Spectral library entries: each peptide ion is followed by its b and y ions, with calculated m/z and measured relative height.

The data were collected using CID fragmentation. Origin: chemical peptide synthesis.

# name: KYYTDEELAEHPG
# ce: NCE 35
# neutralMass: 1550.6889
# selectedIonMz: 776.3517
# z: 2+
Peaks
292.1656 ... 6.0% = b2
310.1510 ... 6.0% = y3
439.1936 ... 2.0% = y4
441.2036 ... 1.0% = y8^2
455.2289 ... 4.0% = b3
510.2307 ... 14.0% = y5
556.2766 ... 2.0% = b4
621.7798 ... 1.0% = b10^2
623.3148 ... 10.0% = y6
671.3035 ... 18.0% = b5
690.3093 ... 100.0% = b11^2
712.3043 ... 8.0% = y12^2
738.8357 ... 4.0% = b12^2
752.3574 ... 8.0% = y7
800.3461 ... 4.0% = b6
881.4000 ... 20.0% = y8
929.3887 ... 10.0% = b7
996.4269 ... 12.0% = y9
1042.4728 ... 16.0% = b8
1097.4746 ... 20.0% = y10
1113.5099 ... 11.0% = b9
1242.5525 ... 46.0% = b10
1260.5378 ... 34.0% = y11
1379.6113 ... 37.0% = b11
1423.6012 ... 26.0% = y12
$$$$

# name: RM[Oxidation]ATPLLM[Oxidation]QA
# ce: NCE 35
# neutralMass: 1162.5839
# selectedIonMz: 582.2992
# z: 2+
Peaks
218.1135 ... 9.8% = y2
365.1489 ... 26.2% = y3
375.1809 ... 3.3% = b3
400.2284 ... 6.6% = b7^2
473.7461 ... 42.6% = b8^2
476.2286 ... 52.4% = b4
478.2330 ... 13.1% = y4
537.7754 ... 100.0% = b9^2
573.2814 ... 63.9% = b5
686.3654 ... 34.4% = b6
688.3698 ... 44.3% = y6
789.4175 ... 4.9% = y7
799.4495 ... 59.0% = b7
860.4546 ... 1.6% = y8
946.4849 ... 55.8% = b8
$$$$

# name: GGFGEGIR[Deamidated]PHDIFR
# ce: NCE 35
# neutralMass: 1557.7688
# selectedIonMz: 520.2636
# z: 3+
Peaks
262.1186 ... 11.0% = b3
319.1401 ... 7.0% = b4
344.1823 ... 2.0% = y5^2
392.7086 ... 19.0% = y6^2
435.2714 ... 2.0% = y3
448.1827 ... 18.0% = b5
471.2512 ... 50.0% = y7^2
505.2041 ... 5.0% = b6
527.7933 ... 3.0% = y8^2
556.3040 ... 100.0% = y9^2
618.2882 ... 10.0% = b7
619.3016 ... 2.0% = b12^2
620.8253 ... 33.0% = y10^2
649.3360 ... 99.0% = y11^2
687.3573 ... 1.0% = y5
722.8702 ... 7.0% = y12^2
775.3734 ... 4.0% = b8
784.4100 ... 8.0% = y6
$$$$

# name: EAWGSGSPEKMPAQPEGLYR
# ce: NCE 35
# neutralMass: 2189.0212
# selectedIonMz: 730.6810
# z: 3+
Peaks
254.6475 ... 1.0% = y4^2
338.1823 ... 9.0% = y2
367.6952 ... 37.0% = y6^2
387.1663 ... 6.0% = b3
431.7245 ... 7.0% = y7^2
444.1878 ... 6.0% = b4
451.2664 ... 2.0% = y3
467.2431 ... 1.0% = y8^2
508.2878 ... 35.0% = y4
515.2354 ... 53.0% = b10^2
531.2198 ... 31.0% = b5
581.2897 ... 20.0% = y10^2
588.2413 ... 6.0% = b6
629.2820 ... 7.0% = b12^2
637.3304 ... 8.0% = y5
645.3372 ... 3.0% = y11^2
664.8006 ... 28.0% = b13^2
675.2733 ... 25.0% = b7
709.8585 ... 7.0% = y12^2
734.3832 ... 9.0% = y6
758.3848 ... 100.0% = y13^2
772.3260 ... 1.0% = b8
801.9009 ... 19.0% = y14^2
830.4116 ... 53.0% = y15^2
862.4418 ... 16.0% = y7
870.3883 ... 2.0% = b17^2
873.9276 ... 25.0% = y16^2
901.3687 ... 5.0% = b9
902.4384 ... 22.0% = y17^2
926.9304 ... 2.0% = b18^2
933.4789 ... 22.0% = y8
995.4780 ... 12.0% = y18^2
1008.4620 ... 2.0% = b19^2
1029.4636 ... 6.0% = b10
1030.5316 ... 29.0% = y9
1160.5040 ... 34.0% = b11
1161.5721 ... 21.0% = y10
1257.5569 ... 2.0% = b12
1328.5940 ... 5.0% = b13
1456.6526 ... 7.0% = b14
$$$$

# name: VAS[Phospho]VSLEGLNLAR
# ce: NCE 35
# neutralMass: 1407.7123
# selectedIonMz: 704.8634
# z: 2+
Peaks
246.1561 ... 2.0% = y2
338.1112 ... 1.0% = b3
359.2401 ... 3.0% = y3
437.1796 ... 2.0% = b4
473.2831 ... 12.0% = y4
524.2116 ... 3.0% = b5
586.3671 ... 6.0% = y5
619.8107 ... 3.0% = y11^2
637.2957 ... 2.0% = b6
643.3886 ... 23.0% = y6
655.3292 ... 100.0% = y12^2
766.3383 ... 1.0% = b7
772.4312 ... 16.0% = y7
885.5153 ... 8.0% = y8
936.4438 ... 2.0% = b9
972.5472 ... 19.0% = y9
1050.4867 ... 2.0% = b10
1071.6157 ... 2.0% = y10
1163.5708 ... 3.0% = b11
1234.6079 ... 2.0% = b12
$$$$

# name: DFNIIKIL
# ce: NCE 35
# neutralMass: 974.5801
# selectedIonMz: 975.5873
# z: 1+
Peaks
373.2809 ... 8.0% = y3
377.1456 ... 15.0% = b3
486.3650 ... 6.0% = y4
490.2296 ... 28.0% = b4
599.4490 ... 4.0% = y5
603.3137 ... 39.0% = b5
713.4920 ... 2.0% = y6
731.4086 ... 6.0% = b6
844.4927 ... 100.0% = b7
860.5604 ... 6.0% = y7
$$$$

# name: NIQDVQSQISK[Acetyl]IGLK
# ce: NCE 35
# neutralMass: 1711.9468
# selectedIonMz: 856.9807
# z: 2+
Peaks
260.1969 ... 2.0% = y2
317.2183 ... 36.0% = y3
356.1928 ... 7.0% = b3
430.3024 ... 32.0% = y4
471.2198 ... 18.0% = b4
508.3109 ... 2.0% = y9^2
570.2882 ... 28.0% = b5
600.4079 ... 23.0% = y5
621.8745 ... 1.0% = y11^2
687.4399 ... 87.0% = y6
698.3468 ... 15.0% = b6
698.8752 ... 4.0% = b12^2
727.3859 ... 5.0% = b13^2
743.4172 ... 63.0% = y13^2
783.9279 ... 3.0% = b14^2
785.3788 ... 12.0% = b7
800.5240 ... 47.0% = y7
913.4374 ... 13.0% = b8
928.5826 ... 27.0% = y8
1015.6146 ... 94.0% = y9
1026.5215 ... 40.0% = b9
1113.5535 ... 10.0% = b10
1143.6732 ... 100.0% = y10
1242.7416 ... 21.0% = y11
1283.6591 ... 19.0% = b11
1357.7686 ... 35.0% = y12
1396.7430 ... 49.0% = b12
1453.7645 ... 5.0% = b13
1485.8271 ... 12.0% = y13
1566.8486 ... 9.0% = b14
$$$$

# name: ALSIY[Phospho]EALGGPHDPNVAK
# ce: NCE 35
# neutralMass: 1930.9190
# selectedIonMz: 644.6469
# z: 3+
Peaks
185.1284 ... 1.0% = b2
272.1605 ... 3.0% = b3
385.2445 ... 1.0% = b4
390.7036 ... 1.0% = y7^2
439.2299 ... 1.0% = y8^2
467.7407 ... 5.0% = y9^2
496.2514 ... 11.0% = y10^2
528.3140 ... 10.0% = y5
552.7935 ... 5.0% = y11^2
588.3120 ... 7.0% = y12^2
628.2742 ... 4.0% = b5
652.8333 ... 3.0% = y13^2
702.8134 ... 2.0% = b13^2
757.3168 ... 2.0% = b6
774.3481 ... 23.0% = y14^2
808.3613 ... 2.0% = b15^2
828.3539 ... 2.0% = b7
830.8902 ... 25.0% = y15^2
857.8954 ... 2.0% = b16^2
874.4062 ... 100.0% = y16^2
877.4526 ... 1.0% = y8
893.4140 ... 2.0% = b17^2
941.4380 ... 2.0% = b8
991.4955 ... 1.0% = y10
$$$$

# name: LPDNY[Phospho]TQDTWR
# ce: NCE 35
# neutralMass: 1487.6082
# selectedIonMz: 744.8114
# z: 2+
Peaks
326.1711 ... 2.0% = b3
361.1983 ... 6.0% = y2
440.2140 ... 2.0% = b4
462.2459 ... 22.0% = y3
577.2729 ... 9.0% = y4
582.2295 ... 1.0% = y8^2
639.7430 ... 6.0% = y9^2
683.2437 ... 9.0% = b5
688.2693 ... 100.0% = y10^2
705.3315 ... 18.0% = y5
784.2913 ... 2.0% = b6
806.3792 ... 15.0% = y6
912.3499 ... 2.0% = b7
1027.3768 ... 16.0% = b8
1049.4088 ... 7.0% = y7
1163.4518 ... 11.0% = y8
1278.4786 ... 12.0% = y9
1375.5315 ... 1.0% = y10
$$$$

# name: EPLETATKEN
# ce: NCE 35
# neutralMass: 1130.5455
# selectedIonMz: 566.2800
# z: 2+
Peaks
227.1026 ... 4.1% = b2
262.1034 ... 16.2% = y2
332.1690 ... 4.1% = y6^2
340.1867 ... 1.4% = b3
390.1983 ... 48.7% = y3
396.6903 ... 4.1% = y7^2
435.7320 ... 14.9% = b8^2
453.2324 ... 18.9% = y8^2
469.2293 ... 8.1% = b4
491.2460 ... 90.5% = y4
500.2533 ... 47.3% = b9^2
501.7588 ... 8.1% = y9^2
570.2770 ... 1.4% = b5
641.3141 ... 2.7% = b6
663.3308 ... 100.0% = y6
742.3618 ... 23.0% = b7
792.3734 ... 23.0% = y7
870.4567 ... 35.1% = b8
905.4575 ... 8.1% = y8
999.4993 ... 17.6% = b9
$$$$

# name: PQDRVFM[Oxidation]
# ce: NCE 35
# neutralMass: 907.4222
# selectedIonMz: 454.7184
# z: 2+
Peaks
166.0532 ... 27.2% = y1
226.1186 ... 33.7% = b2
249.1270 ... 7.6% = b4^2
284.6492 ... 2.2% = y4^2
298.6612 ... 3.3% = b5^2
313.1216 ... 40.2% = y2
341.1456 ... 25.0% = b3
342.1627 ... 6.5% = y5^2
372.1954 ... 46.7% = b6^2
406.1920 ... 4.3% = y6^2
412.1901 ... 6.5% = y3
497.2467 ... 10.9% = b4
568.2912 ... 28.3% = y4
596.3151 ... 38.0% = b5
683.3181 ... 100.0% = y5
743.3835 ... 65.2% = b6
811.3767 ... 34.8% = y6
$$$$